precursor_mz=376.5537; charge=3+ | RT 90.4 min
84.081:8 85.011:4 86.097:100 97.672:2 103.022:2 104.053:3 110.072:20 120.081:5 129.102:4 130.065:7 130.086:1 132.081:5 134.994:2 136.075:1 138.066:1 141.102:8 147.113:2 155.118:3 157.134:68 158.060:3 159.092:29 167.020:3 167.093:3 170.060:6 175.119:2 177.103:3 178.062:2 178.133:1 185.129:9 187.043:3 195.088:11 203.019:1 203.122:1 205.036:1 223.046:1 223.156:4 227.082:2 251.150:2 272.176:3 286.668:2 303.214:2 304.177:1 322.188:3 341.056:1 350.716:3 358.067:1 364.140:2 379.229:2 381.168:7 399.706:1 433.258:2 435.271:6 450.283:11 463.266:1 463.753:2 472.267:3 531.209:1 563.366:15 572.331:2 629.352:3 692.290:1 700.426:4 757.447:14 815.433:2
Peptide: ALWGHIFRK (confident, 99%)
Mods: none
Mass error: -0.6 ppm
Intensity explained: 77%
Protein match: Uncharacterized protein (LtaPh_3028900, A0A640KMF6)
Position in protein: 264-272
Taxon: Leishmania tarentolae
Precursor neutral mass: 1126.639 Da
Order not shown by the fragments: A1-L2
Identified fragments: {"147.113": "y1", "303.214": "y2", "450.283": "y3", "563.366": "y4", "700.426": "y5", "350.716": "y5^2+", "757.447": "y6", "379.229": "y6^2+", "472.267": "y7^2+", "185.129": "b2", "129.102": "y1-18", "130.086": "y1-17", "433.258": "y3-17", "463.753": "y7-17^2+", "157.134": "a2", "167.093": "int(GH-28)", "195.088": "int(GH)", "223.156": "int(HI-28)", "251.150": "int(HI)", "304.177": "int(FR)", "381.168": "int(WGH)", "84.081": "K-17 immonium", "86.097": "L/I immonium", "110.072": "H immonium", "120.081": "F immonium", "159.092": "W immonium"}

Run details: The study's record names Leishmania tarentolae and Trypanosoma cruzi cruzi. Digestion enzyme: trypsin. For these measurements the instrument was Q Exactive.